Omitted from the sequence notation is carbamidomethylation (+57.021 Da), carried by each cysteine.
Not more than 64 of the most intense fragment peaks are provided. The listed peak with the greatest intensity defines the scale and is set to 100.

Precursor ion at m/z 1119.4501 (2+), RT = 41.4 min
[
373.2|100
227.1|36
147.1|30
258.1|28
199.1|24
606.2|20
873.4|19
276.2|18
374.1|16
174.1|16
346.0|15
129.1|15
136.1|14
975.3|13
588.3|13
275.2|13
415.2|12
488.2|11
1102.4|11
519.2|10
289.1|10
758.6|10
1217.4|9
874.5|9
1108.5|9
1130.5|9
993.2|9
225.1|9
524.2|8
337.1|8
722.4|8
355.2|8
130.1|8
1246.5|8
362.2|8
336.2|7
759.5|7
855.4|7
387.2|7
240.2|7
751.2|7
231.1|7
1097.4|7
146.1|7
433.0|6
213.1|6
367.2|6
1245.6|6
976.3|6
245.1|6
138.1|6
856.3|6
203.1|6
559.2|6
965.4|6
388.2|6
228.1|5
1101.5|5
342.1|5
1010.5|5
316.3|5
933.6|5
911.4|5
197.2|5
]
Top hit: [Acetyl]-MDDDSYSHHSGLEYADPEK (99%)
Modified residues: acetylation on the N-terminus; Theoretical neutral mass: 2236.8855 Da; Explained intensity: 54%; Cleavages seen: 13 of 18; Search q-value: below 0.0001; From protein: Caveolin-2 (CAV2, P51636); Protein's organism: Homo sapiens; Precursor neutral mass: 2236.886 Da
Fragment matches:
[
373.2|100 y3+
227.1|36 unknown
147.1|30 y1+
258.1|28 y2-H2O+
199.1|24 unknown
606.2|20 b5+
873.4|19 unknown
276.2|18 y2+
374.1|16 y3+ iso1
174.1|16 b1+
346.0|15 unknown
129.1|15 y1-H2O+
136.1|14 Imm-Y
975.3|13 b8-H2O+
588.3|13 b5-H2O+
275.2|13 unknown
415.2|12 unknown
488.2|11 y4+
1102.4|11 a9+
519.2|10 b4+
289.1|10 b2+
758.6|10 unknown
1217.4|9 b10+
874.5|9 unknown
1108.5|9 y10+
1130.5|9 unknown
993.2|9 b8+
225.1|9 unknown
524.2|8 unknown
337.1|8 unknown
722.4|8 y6+
355.2|8 y3-H2O+
130.1|8 unknown
1246.5|8 unknown
362.2|8 unknown
336.2|7 unknown
759.5|7 unknown
855.4|7 unknown
387.2|7 unknown
240.2|7 unknown
751.2|7 b6-H2O+
231.1|7 unknown
1097.4|7 unknown
146.1|7 a1+
433.0|6 unknown
213.1|6 unknown
367.2|6 unknown
1245.6|6 y11+
976.3|6 unknown
245.1|6 unknown
138.1|6 unknown
856.3|6 unknown
203.1|6 unknown
559.2|6 y5+
965.4|6 a8+
388.2|6 unknown
228.1|5 unknown
1101.5|5 unknown
342.1|5 unknown
1010.5|5 unknown
316.3|5 unknown
933.6|5 unknown
911.4|5 unknown
197.2|5 unknown
]

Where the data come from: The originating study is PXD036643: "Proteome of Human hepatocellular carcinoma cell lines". The origin of the sample is Homo sapiens. Digest: trypsin. The instrument was Q Exactive HF, and the fragmentation method was HCD. Fragment masses are of low resolution, good to about 0.5 m/z.